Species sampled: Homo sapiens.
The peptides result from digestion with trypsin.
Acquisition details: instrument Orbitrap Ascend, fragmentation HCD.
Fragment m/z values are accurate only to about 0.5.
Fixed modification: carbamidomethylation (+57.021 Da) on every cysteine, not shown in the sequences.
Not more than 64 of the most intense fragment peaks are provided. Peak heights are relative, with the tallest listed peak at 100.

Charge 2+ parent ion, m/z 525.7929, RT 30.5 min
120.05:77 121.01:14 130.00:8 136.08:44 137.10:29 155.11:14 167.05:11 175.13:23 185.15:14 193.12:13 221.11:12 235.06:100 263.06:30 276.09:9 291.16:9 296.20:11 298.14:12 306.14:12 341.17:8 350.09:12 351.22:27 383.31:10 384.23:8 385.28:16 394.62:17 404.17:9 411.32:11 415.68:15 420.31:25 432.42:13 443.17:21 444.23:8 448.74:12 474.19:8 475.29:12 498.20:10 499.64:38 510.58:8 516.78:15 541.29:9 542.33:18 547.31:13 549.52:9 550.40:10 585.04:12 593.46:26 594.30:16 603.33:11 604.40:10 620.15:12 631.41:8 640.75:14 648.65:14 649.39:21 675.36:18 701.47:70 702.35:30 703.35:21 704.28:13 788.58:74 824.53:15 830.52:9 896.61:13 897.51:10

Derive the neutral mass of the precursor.
Computed: 1049.571 Da. Method: (m/z − 1.00728) × 2.

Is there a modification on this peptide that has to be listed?
Yes, it bears a heavy SILAC label on K8 and a heavy SILAC label on K9.

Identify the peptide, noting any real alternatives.
DFSPEALK[Label:13C(6)15N(2)]K[Label:13C(6)15N(2)] (firm)

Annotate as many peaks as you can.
{"F immonium": 120.05, "y1+": 155.11, "a2+": 235.06, "b2+": 263.06, "y2+": 291.16, "b3+": 350.09, "y3+": 404.17, "y4+": 475.29, "precursor-H2O++": 516.78, "y6+": 701.47, "y6+ isotope": 702.35, "y7+": 788.58, "b8+": 896.61}

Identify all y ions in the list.
y1, y2, y3, y4, y6 and y7.

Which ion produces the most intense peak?
The peak at m/z 235.06 is assigned to a2+, which represents the first 2 residues (DF), charge 1+, minus CO.

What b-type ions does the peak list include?
b2, b3 and b8.